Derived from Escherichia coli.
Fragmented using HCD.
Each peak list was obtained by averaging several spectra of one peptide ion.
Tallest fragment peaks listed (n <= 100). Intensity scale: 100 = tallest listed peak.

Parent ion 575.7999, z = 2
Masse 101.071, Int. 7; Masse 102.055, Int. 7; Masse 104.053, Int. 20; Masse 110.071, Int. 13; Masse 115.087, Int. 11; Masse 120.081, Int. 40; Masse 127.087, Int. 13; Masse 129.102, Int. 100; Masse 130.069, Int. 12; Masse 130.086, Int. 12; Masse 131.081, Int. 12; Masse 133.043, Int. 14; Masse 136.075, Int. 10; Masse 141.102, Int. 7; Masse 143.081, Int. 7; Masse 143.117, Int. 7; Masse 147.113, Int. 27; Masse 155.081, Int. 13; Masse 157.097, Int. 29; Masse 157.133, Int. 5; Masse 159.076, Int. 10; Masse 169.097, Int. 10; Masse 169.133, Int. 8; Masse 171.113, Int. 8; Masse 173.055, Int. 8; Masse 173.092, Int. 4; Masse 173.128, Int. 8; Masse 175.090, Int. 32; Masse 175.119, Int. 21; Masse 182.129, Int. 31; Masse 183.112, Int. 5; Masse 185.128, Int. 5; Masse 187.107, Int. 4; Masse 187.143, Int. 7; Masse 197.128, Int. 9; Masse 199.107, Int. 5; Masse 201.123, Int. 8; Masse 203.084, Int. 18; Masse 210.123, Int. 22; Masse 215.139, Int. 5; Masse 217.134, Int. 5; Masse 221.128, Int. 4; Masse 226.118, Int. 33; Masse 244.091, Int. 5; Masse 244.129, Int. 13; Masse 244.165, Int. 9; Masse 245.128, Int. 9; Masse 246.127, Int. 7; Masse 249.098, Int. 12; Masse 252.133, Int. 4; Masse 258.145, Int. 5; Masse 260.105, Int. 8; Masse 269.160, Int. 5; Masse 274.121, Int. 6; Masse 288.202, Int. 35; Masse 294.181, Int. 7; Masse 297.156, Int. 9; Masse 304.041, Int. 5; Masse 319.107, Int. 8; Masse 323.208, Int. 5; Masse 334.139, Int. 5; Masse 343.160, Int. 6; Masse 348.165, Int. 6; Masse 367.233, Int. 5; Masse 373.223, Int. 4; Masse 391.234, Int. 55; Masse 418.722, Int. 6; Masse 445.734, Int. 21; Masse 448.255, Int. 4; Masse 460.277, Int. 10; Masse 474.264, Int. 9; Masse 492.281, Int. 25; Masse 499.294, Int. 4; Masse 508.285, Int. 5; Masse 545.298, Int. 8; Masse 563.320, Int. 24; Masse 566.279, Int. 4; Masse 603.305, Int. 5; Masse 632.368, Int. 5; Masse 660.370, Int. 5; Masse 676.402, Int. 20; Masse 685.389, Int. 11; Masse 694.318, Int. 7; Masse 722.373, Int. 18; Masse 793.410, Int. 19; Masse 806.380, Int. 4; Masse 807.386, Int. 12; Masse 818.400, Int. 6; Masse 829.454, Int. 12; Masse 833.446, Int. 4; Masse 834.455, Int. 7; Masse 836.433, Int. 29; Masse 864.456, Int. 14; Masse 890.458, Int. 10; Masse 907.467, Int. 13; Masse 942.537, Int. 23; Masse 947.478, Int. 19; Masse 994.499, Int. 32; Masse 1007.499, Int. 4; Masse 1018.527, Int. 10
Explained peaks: 120.081: Imm-F, 129.102: a2, 130.086: y1-NH3, 131.081: internal SA-CO, 133.043: Imm-C(cam), 147.113: y1, 155.081: internal AT-H2O, 157.097: b2, 157.133: internal LA-CO, 159.076: internal SA, 169.097: internal VS-H2O, 171.113: internal TP-CO, 173.092: internal AT, 185.128: internal LA, 187.107: internal VS, 199.107: internal TP, 217.134: internal PF-CO, 226.118: b3-H2O, 244.129: b3, 245.128: internal PF, 246.127: internal C(cam)L-CO, 258.145: internal VSA, 274.121: internal C(cam)L, 294.181: y2, 297.156: b4-H2O, 319.107: internal SAC(cam), 373.223: y3-H2O, 391.234: y3, 418.722: y7^2, 474.264: y4-H2O, 492.281: y4, 563.320: y5, 676.402: y6, 836.433: y7, 907.467: y8, 994.499: y9
Suggested sequence: GVSAC(cam)LATPFK, probability 0.99
Calculated mass: 1149.5852 Da; Share of listed intensity explained: 48%; Cleavages seen: 9 of 10; Source protein: 3-oxoacyl-[acyl-carrier-protein] synthase 1 (fabB, P0A953); Species: Escherichia coli; Residues whose order the peaks leave open: G1-V2